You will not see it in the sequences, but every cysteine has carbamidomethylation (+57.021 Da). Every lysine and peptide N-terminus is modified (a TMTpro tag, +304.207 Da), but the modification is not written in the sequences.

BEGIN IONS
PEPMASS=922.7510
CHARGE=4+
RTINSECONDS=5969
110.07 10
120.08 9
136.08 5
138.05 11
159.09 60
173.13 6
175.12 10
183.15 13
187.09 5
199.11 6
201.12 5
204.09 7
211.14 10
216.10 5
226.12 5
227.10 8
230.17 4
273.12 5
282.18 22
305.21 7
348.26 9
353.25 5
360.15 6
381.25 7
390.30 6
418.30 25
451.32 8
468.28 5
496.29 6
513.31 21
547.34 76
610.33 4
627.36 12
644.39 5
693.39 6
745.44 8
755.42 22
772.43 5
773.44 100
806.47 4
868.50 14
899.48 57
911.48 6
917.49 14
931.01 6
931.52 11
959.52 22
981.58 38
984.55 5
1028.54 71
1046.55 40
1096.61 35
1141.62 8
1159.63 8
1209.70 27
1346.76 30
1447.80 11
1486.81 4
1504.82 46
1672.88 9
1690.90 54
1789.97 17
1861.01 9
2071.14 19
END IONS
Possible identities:
- IEPEWSIVSGNTPIAVWGTHLDLIQNPQIR (prob. 0.99)
Molecular formula: C162[13C]7H264N42[15N]2O48 | Calculated mass: 3686.9745 Da | Precursor mass error: +0.1 ppm | Backbone bonds with an ion: 22 of 29 | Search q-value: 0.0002 | Precursor neutral mass: 3686.975 Da | Stretches of unproven order: V8-T12, P13-I14, P27-I29
Ions assigned: immonium H (110.07) | immonium W (159.09) | int(SI-28) (173.13) | y1 (175.12) | int(PI-28) (183.15) | int(TP) (199.11) | int(SI) (201.12) | int(PI) (211.14) | int(NT) (216.10) | int(PQ) (226.12) | int(EP) (227.10) | int(GNT) (273.12) | int(PIA) (282.18) | intact tag (305.21) | int(SGNT) (360.15) | int(PIAV) (381.25) | a1 (390.30) | b1 (418.30) | y4-17 (496.29) | y4 (513.31) | b2 (547.34) | y5-17 (610.33) | y5 (627.36) | b3 (644.39) | a4 (745.44) | y6 (755.42) | b4 (773.44) | y7 (868.50) | y16(2+) (931.01) | a5 (931.52) | b5 (959.52) | y8 (981.58) | b6-18 (1028.54) | b6 (1046.55) | y9 (1096.61) | b7-18 (1141.62) | b7 (1159.63) | y10 (1209.70) | y11 (1346.76) | y12 (1447.80) | y13-18 (1486.81) | y13 (1504.82) | y14-18 (1672.88) | y14 (1690.90) | y15 (1789.97) | y16 (1861.01) | y18 (2071.14)

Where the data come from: Sample from Rattus norvegicus. Sample details: material: hippocampus; time: aged (70 weeks old at start); tmt mix: ethanol gavage and water gavage rats; fraction: 9. Digestion was done with trypsin. Run on Q Exactive HF.